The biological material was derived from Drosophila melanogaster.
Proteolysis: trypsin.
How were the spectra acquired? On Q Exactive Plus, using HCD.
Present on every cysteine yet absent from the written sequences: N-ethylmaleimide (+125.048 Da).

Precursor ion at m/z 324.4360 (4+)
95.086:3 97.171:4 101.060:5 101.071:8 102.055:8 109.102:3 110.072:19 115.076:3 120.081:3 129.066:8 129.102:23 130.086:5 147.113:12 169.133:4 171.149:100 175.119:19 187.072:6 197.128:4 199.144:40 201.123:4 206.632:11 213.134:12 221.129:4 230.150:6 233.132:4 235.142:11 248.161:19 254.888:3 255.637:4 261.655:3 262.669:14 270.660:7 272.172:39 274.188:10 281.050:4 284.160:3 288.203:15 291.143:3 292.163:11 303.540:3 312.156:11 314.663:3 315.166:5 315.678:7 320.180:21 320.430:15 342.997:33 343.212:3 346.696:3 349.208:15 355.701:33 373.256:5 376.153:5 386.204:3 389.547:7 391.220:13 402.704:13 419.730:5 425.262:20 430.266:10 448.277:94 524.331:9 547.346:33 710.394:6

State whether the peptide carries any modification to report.
The answer is no.

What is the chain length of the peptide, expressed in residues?
The peptide has 12 residues.

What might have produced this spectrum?
KKEAGAGEVHIR [confident, 99%]

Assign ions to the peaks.
- 355.701: y6²⁺
- 129.102: b2²⁺
- 320.180: parent-NH3⁴⁺
- 425.262: y3
- 110.072: imm(H)
- 175.119: y1
- 288.203: y2
- 320.430: parent-NH3⁴⁺ 13C
- 262.669: y4²⁺
- 391.220: y7²⁺
- 213.134: y3²⁺
- 524.331: y4
- 102.055: imm(E)
- 389.547: y11³⁺
- 710.394: y6
- 419.730: y8²⁺
- 386.204: b8²⁺
- 346.696: y6-H2O²⁺

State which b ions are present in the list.
b2 and b8.